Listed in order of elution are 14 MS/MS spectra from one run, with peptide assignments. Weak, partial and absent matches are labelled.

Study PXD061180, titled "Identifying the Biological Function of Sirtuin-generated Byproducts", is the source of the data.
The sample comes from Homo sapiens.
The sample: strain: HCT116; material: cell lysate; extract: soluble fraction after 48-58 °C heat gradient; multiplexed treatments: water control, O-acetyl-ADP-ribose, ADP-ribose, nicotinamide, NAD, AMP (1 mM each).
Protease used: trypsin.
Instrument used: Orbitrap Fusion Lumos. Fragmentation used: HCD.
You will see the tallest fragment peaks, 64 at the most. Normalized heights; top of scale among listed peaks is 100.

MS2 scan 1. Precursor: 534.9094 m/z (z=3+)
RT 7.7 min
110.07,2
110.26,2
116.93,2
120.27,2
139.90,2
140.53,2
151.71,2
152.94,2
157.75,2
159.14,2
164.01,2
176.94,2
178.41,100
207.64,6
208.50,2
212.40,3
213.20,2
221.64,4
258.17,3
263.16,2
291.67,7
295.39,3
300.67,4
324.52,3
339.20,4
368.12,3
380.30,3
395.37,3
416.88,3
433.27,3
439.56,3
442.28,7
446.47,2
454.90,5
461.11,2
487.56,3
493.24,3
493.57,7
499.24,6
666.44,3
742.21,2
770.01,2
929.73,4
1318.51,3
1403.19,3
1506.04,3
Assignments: none made
Match: no peptide assigned

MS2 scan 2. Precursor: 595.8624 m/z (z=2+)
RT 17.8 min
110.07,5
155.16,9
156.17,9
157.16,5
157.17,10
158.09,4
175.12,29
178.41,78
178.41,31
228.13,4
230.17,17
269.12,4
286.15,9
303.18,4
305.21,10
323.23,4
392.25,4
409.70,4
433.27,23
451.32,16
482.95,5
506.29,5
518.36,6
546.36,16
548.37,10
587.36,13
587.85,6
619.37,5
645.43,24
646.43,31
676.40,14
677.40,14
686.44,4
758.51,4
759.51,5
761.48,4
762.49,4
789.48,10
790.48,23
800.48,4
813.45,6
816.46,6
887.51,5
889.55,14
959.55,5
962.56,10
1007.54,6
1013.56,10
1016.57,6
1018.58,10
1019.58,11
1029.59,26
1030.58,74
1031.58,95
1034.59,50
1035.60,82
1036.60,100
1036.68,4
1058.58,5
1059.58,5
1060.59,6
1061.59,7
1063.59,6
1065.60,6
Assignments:
- y1-NH3, 158.09
- y1, 175.12
- y2-NH3, 286.15
- y2, 303.18
- cleaved tag, 305.21
- b1, 392.25
- b2, 506.29
- b3, 619.37
- b4, 676.40
- a5, 761.48
- b5, 789.48
Match: [+304.2071]-SNLGLVQR
Chance of being right: 90%
Not ruled out: none
Protein match: H(+)/Cl(-) exchange transporter 7 (CLCN7, P51798)

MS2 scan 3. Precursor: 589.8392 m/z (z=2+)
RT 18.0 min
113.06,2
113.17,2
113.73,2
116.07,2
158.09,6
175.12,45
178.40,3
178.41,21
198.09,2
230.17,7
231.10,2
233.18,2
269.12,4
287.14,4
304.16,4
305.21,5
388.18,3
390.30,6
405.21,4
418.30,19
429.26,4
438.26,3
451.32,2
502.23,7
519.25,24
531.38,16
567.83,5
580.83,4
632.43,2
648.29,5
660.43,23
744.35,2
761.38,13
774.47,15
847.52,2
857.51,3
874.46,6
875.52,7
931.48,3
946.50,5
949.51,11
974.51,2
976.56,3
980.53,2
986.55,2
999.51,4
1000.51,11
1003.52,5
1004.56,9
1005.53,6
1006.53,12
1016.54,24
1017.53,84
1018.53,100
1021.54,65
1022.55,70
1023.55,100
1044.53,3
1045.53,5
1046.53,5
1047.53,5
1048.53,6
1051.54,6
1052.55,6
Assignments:
- y1-NH3, 158.09
- y1, 175.12
- y2-NH3, 287.14
- y2, 304.16
- cleaved tag, 305.21
- y3-NH3, 388.18
- a1, 390.30
- y3, 405.21
- b1, 418.30
- y4-NH3, 502.23
- y4, 519.25
- b2, 531.38
- p-H2O^2, 580.83
- a3, 632.43
- y5, 648.29
- b3, 660.43
- y6-NH3, 744.35
- y6, 761.38
- b4, 774.47
- a5, 847.52
- b5-H2O, 857.51
- b5, 875.52
- a6, 976.56
- b6-H2O, 986.55
- b6, 1004.56
Match: [+304.2071]-LLENTER
Chance of being right: 95%
Not ruled out: none
Protein match: AN1-type zinc finger protein 3 (ZFAND3, Q9H8U3)

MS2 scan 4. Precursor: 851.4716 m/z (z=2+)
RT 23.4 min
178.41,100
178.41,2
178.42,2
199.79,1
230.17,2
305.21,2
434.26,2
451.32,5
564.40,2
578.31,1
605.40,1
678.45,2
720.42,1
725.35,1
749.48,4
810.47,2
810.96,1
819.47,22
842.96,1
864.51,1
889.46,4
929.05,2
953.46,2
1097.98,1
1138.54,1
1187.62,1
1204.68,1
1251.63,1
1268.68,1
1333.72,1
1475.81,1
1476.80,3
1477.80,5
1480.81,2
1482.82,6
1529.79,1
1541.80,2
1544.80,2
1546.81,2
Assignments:
- cleaved tag, 305.21
- b1, 434.26
- y1, 451.32
- y2, 564.40
- b3, 578.31
- y3, 678.45
- b4, 725.35
- y4, 749.48
- p-CH4SO^2, 819.47
- p-NH3^2, 842.96
- y5, 864.51
- b6-CH4SO, 889.46
- b6, 953.46
- b8, 1138.54
- b9-CH4SO, 1187.62
- y9-CH4SO, 1204.68
- y9, 1268.68
Match: [+304.2071]-EGSM[+15.9949]IDANLK[+304.2071]
Chance of being right: 90%
Not ruled out: none
Protein match: Conserved oligomeric Golgi complex subunit 4 (COG4, Q9H9E3)

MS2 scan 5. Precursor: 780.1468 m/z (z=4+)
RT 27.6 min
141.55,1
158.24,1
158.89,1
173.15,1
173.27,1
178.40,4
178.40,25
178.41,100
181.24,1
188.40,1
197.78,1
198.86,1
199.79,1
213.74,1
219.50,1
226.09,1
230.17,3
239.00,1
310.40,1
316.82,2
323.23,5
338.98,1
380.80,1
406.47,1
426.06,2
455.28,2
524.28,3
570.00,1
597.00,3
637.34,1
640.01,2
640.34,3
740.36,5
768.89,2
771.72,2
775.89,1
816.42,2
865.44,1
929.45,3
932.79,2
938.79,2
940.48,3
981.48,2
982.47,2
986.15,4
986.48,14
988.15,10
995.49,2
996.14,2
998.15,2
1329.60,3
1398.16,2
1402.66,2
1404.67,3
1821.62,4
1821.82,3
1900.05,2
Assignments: none made
Match: none found

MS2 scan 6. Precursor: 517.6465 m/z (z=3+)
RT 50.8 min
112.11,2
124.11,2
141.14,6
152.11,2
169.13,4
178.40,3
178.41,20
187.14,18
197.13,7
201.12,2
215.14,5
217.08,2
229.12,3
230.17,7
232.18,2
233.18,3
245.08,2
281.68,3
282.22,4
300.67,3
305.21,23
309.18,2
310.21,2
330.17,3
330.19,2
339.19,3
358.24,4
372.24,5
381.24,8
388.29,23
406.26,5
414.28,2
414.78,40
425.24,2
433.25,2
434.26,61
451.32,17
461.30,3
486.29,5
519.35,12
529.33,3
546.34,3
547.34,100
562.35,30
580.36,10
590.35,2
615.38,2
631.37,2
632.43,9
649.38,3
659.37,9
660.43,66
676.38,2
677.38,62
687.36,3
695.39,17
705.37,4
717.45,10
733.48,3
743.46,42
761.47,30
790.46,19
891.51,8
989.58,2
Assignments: none made
Match: no reliable match

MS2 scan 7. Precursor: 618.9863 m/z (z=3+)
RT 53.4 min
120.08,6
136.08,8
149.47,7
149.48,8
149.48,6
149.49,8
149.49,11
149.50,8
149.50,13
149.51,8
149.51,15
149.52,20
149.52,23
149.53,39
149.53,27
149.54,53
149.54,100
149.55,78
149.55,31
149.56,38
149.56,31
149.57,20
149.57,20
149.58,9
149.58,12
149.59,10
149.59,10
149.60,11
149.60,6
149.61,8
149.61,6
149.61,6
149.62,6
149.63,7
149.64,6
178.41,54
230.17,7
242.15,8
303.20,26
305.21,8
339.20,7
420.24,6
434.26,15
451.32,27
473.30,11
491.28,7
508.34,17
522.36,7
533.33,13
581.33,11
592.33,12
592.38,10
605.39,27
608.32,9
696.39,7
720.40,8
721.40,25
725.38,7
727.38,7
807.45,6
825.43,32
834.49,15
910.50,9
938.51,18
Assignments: none made
Match: no reliable match

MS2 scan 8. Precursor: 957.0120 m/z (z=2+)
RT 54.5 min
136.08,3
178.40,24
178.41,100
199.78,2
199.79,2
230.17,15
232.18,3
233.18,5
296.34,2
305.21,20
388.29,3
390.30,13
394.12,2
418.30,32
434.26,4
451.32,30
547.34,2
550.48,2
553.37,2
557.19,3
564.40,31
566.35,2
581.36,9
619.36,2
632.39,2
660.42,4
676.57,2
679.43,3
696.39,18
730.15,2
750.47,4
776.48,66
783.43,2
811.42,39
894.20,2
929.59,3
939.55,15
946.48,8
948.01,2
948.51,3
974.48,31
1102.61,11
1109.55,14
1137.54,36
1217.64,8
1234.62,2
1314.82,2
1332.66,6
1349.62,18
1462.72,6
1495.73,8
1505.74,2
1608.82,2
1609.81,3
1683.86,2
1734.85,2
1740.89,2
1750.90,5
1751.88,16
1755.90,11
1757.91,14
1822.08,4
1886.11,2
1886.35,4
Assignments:
- immonium Y, 136.08
- cleaved tag, 305.21
- a1, 390.30
- internal-YDD, 394.12
- b1, 418.30
- y1, 451.32
- a2, 553.37
- internal-YDDY, 557.19
- y2, 564.40
- b2, 581.36
- y3, 679.43
- b3, 696.39
- y4, 776.48
- a4, 783.43
- b4, 811.42
- y5, 939.55
- a5, 946.48
- p-H2O^2, 948.01
- p-H2O^2 isotope, 948.51
- b5, 974.48
- y6, 1102.61
- a6, 1109.55
- b6, 1137.54
- y7, 1217.64
- y8, 1332.66
- b8, 1349.62
- b9, 1462.72
- y9, 1495.73
Match: [+304.2071]-IYDDYYPDLK[+304.2071]
Chance of being right: 99%
Not ruled out: none
Protein match: Coxsackievirus and adenovirus receptor (CXADR, P78310)

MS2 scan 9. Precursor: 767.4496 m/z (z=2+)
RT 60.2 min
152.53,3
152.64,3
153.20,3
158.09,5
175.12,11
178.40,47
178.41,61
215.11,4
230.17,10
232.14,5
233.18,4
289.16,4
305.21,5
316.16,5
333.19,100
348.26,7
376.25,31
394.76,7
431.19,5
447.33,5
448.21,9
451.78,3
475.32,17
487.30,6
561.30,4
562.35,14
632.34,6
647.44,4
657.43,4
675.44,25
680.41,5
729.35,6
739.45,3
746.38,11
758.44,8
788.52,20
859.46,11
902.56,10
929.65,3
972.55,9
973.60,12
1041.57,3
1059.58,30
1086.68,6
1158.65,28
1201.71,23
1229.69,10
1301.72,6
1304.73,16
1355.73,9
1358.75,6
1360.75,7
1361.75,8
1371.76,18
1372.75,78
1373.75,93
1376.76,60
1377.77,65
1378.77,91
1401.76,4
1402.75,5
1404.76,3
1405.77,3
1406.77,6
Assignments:
- y1-NH3, 158.09
- y1, 175.12
- y2-NH3, 215.11
- y2, 232.14
- cleaved tag, 305.21
- y3-NH3, 316.16
- y3, 333.19
- a1, 348.26
- b1, 376.25
- y4-NH3, 431.19
- a2, 447.33
- y4, 448.21
- b2, 475.32
- y5, 561.30
- b3, 562.35
- y6, 632.34
- a4, 647.44
- b4-H2O, 657.43
- b4, 675.44
- y7-NH3, 729.35
- y7, 746.38
- p-H2O^2, 758.44
- b5, 788.52
- y8, 859.46
- b6, 902.56
- y9, 972.55
- b7, 973.60
- y10-H2O, 1041.57
- y10, 1059.58
- b8, 1086.68
- y11, 1158.65
- b9, 1201.71
Match: [+304.2071]-AVSLINAIDTGR
Chance of being right: 99%
Not ruled out: none
Protein match: COMM domain-containing protein 10 (COMMD10, Q9Y6G5)

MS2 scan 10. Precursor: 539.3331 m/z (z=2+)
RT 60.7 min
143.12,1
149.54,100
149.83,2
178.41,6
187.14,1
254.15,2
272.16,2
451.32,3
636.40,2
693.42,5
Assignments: none made
Match: unassigned

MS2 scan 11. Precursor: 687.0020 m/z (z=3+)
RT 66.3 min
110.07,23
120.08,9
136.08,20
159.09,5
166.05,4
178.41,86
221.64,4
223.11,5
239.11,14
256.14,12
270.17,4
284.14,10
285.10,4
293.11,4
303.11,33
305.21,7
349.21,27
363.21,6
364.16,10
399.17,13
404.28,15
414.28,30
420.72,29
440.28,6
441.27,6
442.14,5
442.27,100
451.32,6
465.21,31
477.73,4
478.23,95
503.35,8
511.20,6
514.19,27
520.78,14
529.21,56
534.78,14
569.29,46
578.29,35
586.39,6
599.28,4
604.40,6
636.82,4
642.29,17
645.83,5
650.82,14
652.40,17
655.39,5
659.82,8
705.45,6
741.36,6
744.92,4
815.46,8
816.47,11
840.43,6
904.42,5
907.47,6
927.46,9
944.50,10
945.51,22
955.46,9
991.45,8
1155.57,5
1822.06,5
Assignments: none made
Match: unidentified

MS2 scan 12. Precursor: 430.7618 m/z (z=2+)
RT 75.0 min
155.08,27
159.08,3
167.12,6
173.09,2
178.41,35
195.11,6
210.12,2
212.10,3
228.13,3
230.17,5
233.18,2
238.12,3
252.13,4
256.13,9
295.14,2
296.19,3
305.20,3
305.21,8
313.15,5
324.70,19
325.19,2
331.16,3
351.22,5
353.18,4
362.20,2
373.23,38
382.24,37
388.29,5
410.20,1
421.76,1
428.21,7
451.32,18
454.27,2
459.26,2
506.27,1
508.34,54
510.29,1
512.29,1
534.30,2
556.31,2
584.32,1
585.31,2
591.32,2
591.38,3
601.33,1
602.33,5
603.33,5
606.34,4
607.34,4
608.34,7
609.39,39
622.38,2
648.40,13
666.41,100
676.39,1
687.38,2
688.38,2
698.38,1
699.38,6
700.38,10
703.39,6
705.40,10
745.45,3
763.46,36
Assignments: none made
Match: no confident match

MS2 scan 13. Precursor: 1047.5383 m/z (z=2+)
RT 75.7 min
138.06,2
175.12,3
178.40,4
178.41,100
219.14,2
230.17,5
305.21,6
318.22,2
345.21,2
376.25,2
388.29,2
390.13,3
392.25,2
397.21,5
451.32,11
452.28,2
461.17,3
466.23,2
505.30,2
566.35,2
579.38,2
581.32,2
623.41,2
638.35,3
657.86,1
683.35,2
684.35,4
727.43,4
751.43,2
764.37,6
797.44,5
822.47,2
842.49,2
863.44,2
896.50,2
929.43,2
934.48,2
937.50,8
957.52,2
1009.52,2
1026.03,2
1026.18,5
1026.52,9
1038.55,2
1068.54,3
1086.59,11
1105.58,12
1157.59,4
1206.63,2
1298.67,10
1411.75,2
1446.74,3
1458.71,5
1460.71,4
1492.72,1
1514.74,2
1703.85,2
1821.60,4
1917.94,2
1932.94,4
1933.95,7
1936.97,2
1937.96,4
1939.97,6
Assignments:
- cleaved tag, 305.21
- b1, 376.25
- y1, 451.32
- b4, 751.43
- b5, 822.47
- b6, 937.50
- y8, 1157.59
Match: [+304.2071]-ALDFADESGSVSC[+57.0215]K[+304.2071]
Chance of being right: 75%
Not ruled out: other (confidence 25%)

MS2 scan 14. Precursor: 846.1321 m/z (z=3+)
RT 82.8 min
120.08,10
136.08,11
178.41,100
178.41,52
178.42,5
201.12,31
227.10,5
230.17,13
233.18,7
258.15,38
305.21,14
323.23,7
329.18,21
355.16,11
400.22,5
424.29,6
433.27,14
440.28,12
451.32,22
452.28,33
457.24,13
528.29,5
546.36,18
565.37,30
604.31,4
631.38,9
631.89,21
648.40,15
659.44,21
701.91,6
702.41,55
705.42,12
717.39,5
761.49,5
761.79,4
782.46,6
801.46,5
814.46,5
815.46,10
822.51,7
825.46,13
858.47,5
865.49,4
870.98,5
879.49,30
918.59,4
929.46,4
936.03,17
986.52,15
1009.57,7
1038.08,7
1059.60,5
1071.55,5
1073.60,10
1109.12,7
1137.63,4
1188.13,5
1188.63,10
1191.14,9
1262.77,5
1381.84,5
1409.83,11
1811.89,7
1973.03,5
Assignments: none made
Match: no peptide assigned